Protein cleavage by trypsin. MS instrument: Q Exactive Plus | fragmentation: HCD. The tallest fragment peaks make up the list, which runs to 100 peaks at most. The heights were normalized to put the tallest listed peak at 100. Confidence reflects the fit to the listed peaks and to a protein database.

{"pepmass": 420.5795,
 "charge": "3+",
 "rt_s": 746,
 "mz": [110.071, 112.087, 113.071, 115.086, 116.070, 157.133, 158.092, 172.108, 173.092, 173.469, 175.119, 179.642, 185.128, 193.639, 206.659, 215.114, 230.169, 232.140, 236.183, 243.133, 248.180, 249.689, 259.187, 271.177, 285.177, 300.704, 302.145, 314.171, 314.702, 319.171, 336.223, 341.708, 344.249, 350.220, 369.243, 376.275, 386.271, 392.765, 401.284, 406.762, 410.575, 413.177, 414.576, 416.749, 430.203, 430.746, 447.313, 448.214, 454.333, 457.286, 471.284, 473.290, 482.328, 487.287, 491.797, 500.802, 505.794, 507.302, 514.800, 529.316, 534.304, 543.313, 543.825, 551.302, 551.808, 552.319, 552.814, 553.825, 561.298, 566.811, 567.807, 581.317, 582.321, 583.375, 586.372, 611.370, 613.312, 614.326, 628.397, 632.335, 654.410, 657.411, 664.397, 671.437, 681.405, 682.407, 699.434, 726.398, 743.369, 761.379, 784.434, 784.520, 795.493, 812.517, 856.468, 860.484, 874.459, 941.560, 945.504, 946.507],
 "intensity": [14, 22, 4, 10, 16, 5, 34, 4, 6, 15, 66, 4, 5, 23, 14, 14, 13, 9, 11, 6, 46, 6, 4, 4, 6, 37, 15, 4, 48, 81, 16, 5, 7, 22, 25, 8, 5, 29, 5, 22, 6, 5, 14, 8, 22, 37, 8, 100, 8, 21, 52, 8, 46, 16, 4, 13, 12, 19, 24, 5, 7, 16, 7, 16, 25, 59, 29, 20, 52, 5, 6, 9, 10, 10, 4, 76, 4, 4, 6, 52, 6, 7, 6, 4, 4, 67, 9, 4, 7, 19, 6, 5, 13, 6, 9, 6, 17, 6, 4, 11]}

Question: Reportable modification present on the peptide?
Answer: Yes; a TMT 6/10/11-plex tag on the N-terminus.

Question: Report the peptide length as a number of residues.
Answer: The peptide is 9 residues long.

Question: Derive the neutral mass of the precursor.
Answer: Neutral mass: 1258.717 Da; formula: (m/z − 1.00728) × 3.

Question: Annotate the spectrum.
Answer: 175.12 y1 +R, 232.14 y2 +G, 319.17 y3 +S, 448.21 y4 +E, 561.30 y5 +L, 632.34 y6 +A, 761.38 y7 +E, 874.46 y8 +L, 386.27 b1 +(tmt)-R, 193.64 b1^2+, 628.40 b3 +LE, 314.70 b3^2+, 699.43 b4 +A, 350.22 b4^2+, 812.52 b5 +L, 406.76 b5^2+, 941.56 b6 +E, 471.28 b6^2+, 514.80 b7^2+ +S, 543.31 b8^2+ +G, 158.09 y1-17, 215.11 y2-17, 302.15 y3-17, 430.20 y4-18, 614.33 y6-18, 743.37 y7-18, 482.33 b2-17, 611.37 b3-17, 682.41 b4-17, 341.71 b4-17^2+, 795.49 b5-17, 505.79 b7-18^2+, 534.30 b8-18^2+, 671.44 a4, 784.52 a5, 414.58 parent-18^3+, 157.13 int(AL-28), 185.13 int(AL), 243.13 int(LE), 314.17 int(LEA), 112.09 imm(R-17), 230.17 cleaved tag

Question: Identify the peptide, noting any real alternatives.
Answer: (tmt)-RLEALESGR
ID confidence: confident, 99%
Also possible: none close

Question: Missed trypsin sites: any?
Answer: 1 in total, after R1.